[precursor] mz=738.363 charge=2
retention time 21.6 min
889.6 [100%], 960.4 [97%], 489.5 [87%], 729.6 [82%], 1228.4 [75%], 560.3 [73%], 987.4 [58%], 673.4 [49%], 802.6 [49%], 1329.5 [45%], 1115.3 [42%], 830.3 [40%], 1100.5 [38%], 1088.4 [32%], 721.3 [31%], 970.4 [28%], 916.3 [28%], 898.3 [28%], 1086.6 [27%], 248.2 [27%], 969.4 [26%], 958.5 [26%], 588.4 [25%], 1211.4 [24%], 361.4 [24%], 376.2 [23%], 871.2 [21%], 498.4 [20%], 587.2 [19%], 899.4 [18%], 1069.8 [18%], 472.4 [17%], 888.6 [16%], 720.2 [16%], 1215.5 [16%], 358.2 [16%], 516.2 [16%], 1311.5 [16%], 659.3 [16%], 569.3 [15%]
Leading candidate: ASNDQASEIAQITK 0.90
Molecular formula: C60H102N18O25; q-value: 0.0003; Neutral mass: 1474.711 Da; Order not shown by the fragments: A1-S2, N3-D4
Annotated peaks:
- 889.6: y_8
- 960.4: y_9
- 489.5: y_4
- 729.6: precursor-H2O++
- 1228.4: b_12
- 560.3: y_5
- 987.4: b_10
- 673.4: y_6
- 802.6: y_7
- 1329.5: b_13
- 1115.3: b_11
- 1088.4: y_10
- 970.4: b_10-NH3
- 916.3: b_9
- 898.3: b_9-H2O
- 248.2: y_2
- 969.4: b_10-H2O
- 1211.4: b_12-NH3
- 361.4: y_3
- 587.2: b_6
- 516.2: b_5
- 1311.5: b_13-H2O
- 659.3: y_12++
- 569.3: b_6-H2O

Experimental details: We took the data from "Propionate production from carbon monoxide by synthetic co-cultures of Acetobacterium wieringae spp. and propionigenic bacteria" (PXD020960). The study's record names Acetobacterium wieringae and Anaerotignum neopropionicum DSM 3847. Experimental condition: strain: Acetobacterium wieringae strain JM + Anaerotignum neopropionicum DSM 3847; material: cell pellet; treatment: carbon monoxide with 20 mM acetate; medium: basal medium with 1 mM formate, 0.1 g/L yeast extract, 20 mM acetate, CO/N2/CO2 (50:30:20) headspace; time: day 4; extract: SDS lysate, in-gel trypsin digest; fraction: gel slice 1. Proteolytic enzyme: trypsin. Peptides were fragmented with CID and the spectra were recorded on LTQ Orbitrap. Expect fragment mass errors of up to 0.5 m/z.